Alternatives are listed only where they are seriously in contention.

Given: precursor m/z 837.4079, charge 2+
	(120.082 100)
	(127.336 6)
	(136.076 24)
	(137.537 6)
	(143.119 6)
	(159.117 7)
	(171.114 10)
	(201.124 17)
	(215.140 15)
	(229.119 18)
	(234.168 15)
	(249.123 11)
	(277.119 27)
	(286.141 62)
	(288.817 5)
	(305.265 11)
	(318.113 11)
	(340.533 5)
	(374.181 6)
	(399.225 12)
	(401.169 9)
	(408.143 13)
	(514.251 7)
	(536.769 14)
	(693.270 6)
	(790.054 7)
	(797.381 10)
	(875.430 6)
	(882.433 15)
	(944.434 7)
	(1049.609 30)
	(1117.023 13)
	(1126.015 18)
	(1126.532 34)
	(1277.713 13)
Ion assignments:
229.12  b2
286.14  b3
401.17  b4
201.12  a2
136.08  imm(Y)
Top hit: IDGDYYSVM[+15.9949]GLPISK 30% / IDGDYYSVM[+15.9949]GIPISK 30% / something else 40%
The I/L forms fit the peaks equally well.
Precursor neutral mass: 1672.801 Da

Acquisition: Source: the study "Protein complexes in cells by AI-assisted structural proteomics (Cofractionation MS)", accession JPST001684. The sample is from Bacillus subtilis subsp. subtilis str. 168. Recorded for this sample: strain: 168. Protease: trypsin. Measurements were performed with Q Exactive as the instrument.